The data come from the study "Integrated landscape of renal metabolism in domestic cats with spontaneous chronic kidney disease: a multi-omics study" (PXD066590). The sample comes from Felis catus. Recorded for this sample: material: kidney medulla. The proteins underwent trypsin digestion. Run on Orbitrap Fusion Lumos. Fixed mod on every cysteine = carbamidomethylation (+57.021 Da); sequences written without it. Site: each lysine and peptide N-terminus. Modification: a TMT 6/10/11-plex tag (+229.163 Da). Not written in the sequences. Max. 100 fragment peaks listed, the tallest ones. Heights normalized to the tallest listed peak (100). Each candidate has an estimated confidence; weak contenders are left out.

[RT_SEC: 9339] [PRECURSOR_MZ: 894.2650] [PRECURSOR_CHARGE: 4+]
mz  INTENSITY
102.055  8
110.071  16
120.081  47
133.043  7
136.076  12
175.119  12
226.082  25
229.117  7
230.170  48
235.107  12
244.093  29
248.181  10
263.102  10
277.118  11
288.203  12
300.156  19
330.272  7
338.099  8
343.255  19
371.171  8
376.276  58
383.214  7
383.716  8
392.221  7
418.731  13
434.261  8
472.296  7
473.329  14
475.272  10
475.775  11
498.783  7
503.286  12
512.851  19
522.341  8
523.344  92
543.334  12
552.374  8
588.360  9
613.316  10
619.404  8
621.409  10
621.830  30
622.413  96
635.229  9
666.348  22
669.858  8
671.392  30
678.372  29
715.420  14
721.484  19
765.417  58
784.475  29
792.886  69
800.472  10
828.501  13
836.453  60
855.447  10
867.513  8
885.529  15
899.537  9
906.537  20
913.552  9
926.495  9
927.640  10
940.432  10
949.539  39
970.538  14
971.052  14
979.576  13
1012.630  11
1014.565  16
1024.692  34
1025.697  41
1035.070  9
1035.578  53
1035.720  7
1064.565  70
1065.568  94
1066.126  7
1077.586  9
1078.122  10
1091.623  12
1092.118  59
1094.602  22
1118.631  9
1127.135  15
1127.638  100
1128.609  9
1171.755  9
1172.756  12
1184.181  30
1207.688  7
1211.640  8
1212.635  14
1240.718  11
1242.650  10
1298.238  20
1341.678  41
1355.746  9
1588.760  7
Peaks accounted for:
102.055 → immonium E
120.081 → immonium F
226.082 → int EN-H2O
229.117 → int LD
230.170 → cleaved tag
244.093 → int EN
343.255 → b1
376.276 → y1
472.296 → b2
523.344 → y2
543.334 → b3
622.413 → y3
671.392 → b4
715.420 → int VKEE
721.484 → y4
784.475 → b5
867.513 → b6-H2O
885.529 → b6
906.537 → b12^2+
971.052 → b13^2+
979.576 → y7
1014.565 → b7
1035.578 → b14^2+
1077.586 → y8-NH3
1092.118 → b15^2+
1094.602 → y8
1118.631 → b16-H2O^2+
1127.638 → b16^2+
1128.609 → b8
1184.181 → b17^2+
1207.688 → y9
1240.718 → b18^2+
1242.650 → b9
1298.238 → b19^2+
1355.746 → b10
Putative peptide: LEAQLTENNIVKEELALLDGSNVVFK 99%
Formula: C152[13C]12H272N35[15N]3O49
Precursor error: +1.0 ppm
Share of listed intensity explained: 46%
Backbone bonds with an ion: 22 of 25
Protein: Prefoldin subunit 6 (PFDN6, A0ABI8ABY3)